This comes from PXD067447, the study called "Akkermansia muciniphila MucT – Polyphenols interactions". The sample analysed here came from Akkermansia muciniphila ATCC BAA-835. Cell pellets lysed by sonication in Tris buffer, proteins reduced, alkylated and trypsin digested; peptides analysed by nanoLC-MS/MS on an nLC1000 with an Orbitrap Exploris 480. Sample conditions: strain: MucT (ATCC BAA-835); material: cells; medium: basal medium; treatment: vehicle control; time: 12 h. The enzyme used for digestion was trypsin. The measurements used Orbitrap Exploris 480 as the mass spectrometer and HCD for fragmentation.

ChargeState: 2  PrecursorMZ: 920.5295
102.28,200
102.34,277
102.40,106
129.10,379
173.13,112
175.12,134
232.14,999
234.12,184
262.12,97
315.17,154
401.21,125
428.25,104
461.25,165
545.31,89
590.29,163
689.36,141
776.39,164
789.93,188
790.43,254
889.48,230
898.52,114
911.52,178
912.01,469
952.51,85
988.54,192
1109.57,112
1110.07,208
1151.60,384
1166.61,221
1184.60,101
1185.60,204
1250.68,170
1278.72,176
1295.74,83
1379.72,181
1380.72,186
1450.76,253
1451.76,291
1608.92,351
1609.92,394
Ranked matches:
1. MKTALPTIGIRPTIDGR, weak
Precursor neutral mass: 1839.044 Da
Annotation: y(1) at 175.12, y(2) at 232.14, y(12) at 1295.74, b(5) at 545.31, b(15) at 1608.92, y(12)-NH3 at 1278.72, p-H2O++ at 911.52, p-NH3++ at 912.01, b(15) 13C at 1609.92
Probably co-isolated: NFKAEVYVLTKEEGGR, charge 2, m/z 920.48; its peaks: b(2) at 262.12, b(4) at 461.25, b(5) at 590.29, b(6) at 689.36, y(7) at 776.39, y(8) at 889.48, y(9) at 988.54, y(10) at 1151.60, y(11) at 1250.68, y(12) at 1379.72, y(13) at 1450.76